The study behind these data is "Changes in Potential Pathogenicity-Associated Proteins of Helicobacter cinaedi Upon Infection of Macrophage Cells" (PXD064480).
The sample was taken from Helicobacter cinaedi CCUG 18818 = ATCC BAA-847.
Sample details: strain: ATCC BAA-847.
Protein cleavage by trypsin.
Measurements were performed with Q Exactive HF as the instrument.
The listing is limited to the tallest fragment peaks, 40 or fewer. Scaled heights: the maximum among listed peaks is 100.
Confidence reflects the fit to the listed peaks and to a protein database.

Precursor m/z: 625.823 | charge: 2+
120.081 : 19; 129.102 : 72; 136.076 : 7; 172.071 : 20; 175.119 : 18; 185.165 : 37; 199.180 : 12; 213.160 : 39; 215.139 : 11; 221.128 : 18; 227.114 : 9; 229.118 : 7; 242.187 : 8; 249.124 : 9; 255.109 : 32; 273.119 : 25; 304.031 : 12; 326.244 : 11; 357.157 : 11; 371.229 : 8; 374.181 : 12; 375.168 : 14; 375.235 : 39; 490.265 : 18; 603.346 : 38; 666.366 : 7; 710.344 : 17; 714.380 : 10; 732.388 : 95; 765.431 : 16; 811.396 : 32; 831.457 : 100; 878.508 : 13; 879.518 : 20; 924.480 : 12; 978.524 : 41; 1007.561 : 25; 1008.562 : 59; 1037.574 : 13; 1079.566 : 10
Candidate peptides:
- GNTFVEIDSIR, probability 99%
PTMs: none | Molecular formula: C54H87N15O19 | Share of listed intensity explained: 51% | Protein match: Transcription termination/antitermination protein NusA (nusA, A0AAI8MLH6) | Protein positions: 152-162 | Neutral mass: 1249.631 Da
Assignments: 831.457: y7 | 732.388: y6 | 978.524: y8 | 375.235: y3 | 603.346: y5 | 255.109: b3-H2O | 273.119: b3 | 172.071: b2 | 120.081: immonium F | 175.119: y1 | 490.265: y4 | 221.128: internal-TF-CO | 1079.566: y9 | 714.380: y6-H2O | 249.124: internal-TF | 229.118: internal-VE
Probable co-eluting peptide: VILITGGTGSFGK (2+), giving 213.160: b2 | 326.244: b3 | 710.344: y8 | 811.396: y9 | 924.480: y10